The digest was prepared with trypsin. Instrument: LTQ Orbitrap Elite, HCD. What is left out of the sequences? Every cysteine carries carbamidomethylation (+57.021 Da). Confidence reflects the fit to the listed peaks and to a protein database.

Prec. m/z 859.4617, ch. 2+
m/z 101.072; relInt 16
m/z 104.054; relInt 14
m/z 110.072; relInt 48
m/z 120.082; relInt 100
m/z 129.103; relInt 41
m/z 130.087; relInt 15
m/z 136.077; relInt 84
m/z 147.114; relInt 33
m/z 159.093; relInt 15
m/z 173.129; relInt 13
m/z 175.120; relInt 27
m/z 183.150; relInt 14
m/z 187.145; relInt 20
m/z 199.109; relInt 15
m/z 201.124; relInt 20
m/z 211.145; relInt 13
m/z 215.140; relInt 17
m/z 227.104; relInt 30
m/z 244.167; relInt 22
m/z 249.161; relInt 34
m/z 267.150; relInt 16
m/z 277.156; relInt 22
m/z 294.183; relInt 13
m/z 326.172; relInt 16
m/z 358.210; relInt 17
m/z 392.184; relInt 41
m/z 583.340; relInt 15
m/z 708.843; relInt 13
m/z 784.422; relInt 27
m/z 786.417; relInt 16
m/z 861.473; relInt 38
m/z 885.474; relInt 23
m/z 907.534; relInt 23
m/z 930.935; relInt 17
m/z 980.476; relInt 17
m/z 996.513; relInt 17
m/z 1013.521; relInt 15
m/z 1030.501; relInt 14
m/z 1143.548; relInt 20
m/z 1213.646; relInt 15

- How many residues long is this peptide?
  Number of residues: 15.

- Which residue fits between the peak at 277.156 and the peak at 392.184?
  Here the gap is 115.028, a match for aspartate (D) with its residue mass of 115.027.

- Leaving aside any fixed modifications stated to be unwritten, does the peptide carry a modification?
  No, none to report.

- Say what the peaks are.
  147.114  y1 +K
244.167  y2 +P
358.210  y3 +N
784.422  y7
885.474  y8 +T
1213.646  y11 +SLQ
277.156  b2 +YL
392.184  b3 +D
129.103  y1-18
130.087  y1-17
996.513  y9-17
249.161  a2
101.072  Imm-Q
136.077  Imm-Y

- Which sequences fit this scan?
  YLDLSLQTPESLNPK
Chance of being right: 99%

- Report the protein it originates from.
  AMP deaminase (CAALFM_C203360WA, Q5AHA6), residues 166 to 180.

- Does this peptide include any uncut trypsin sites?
  None were missed.

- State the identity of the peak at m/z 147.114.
  At m/z 147.114: y1, corresponding to the last residue (K), charge 1+.